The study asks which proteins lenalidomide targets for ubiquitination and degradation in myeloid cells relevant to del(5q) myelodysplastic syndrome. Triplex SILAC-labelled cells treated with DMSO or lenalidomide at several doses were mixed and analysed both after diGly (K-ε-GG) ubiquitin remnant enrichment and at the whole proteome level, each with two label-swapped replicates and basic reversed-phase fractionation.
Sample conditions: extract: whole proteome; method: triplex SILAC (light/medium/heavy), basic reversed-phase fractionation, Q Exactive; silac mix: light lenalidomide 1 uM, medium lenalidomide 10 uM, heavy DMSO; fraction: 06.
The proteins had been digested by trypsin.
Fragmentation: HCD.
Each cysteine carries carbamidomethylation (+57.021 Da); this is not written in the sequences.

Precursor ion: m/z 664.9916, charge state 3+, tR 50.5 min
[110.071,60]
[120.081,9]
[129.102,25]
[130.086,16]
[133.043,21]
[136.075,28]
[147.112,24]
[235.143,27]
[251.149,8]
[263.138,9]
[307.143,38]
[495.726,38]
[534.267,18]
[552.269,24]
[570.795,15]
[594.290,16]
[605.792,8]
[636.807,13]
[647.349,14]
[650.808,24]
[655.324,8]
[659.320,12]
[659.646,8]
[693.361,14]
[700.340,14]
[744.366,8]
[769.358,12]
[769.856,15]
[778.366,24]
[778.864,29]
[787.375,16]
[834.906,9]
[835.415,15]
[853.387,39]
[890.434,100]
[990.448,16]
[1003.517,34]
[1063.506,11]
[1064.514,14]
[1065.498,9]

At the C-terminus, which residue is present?
The residue is lysine (K).

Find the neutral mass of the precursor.
Taking the proton mass 1.00728 off the m/z and then multiplying by 3 gives 1991.953 Da.

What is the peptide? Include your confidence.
{"RDVYLQDIHCVSSLCK": "99%"}

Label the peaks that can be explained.
890.434 b7; 110.071 imm. H; 853.387 y7; 495.726 y8++; 307.143 y2; 1003.517 b8; 778.864 b13-NH3++; 136.075 imm. Y; 235.143 int(VY-CO); 129.102 y1-H2O; 778.366 b13-H2O++; 147.112 y1; 552.269 y9++; 650.808 b10++; 133.043 imm. C(cam); 534.267 b4; 130.086 y1-NH3; 990.448 y8; 594.290 y5; 787.375 b13++; 835.415 b14-H2O++ M+1; 570.795 b9++; 700.340 b11++; 647.349 b5; 693.361 y6; 659.320 precursor-NH3+++; 263.138 int(VY); 834.906 b14-H2O++; 251.149 int(IH)

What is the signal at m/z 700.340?
m/z 700.340 = b11++; the first 11 residues (RDVYLQDIHCV), charge 2+.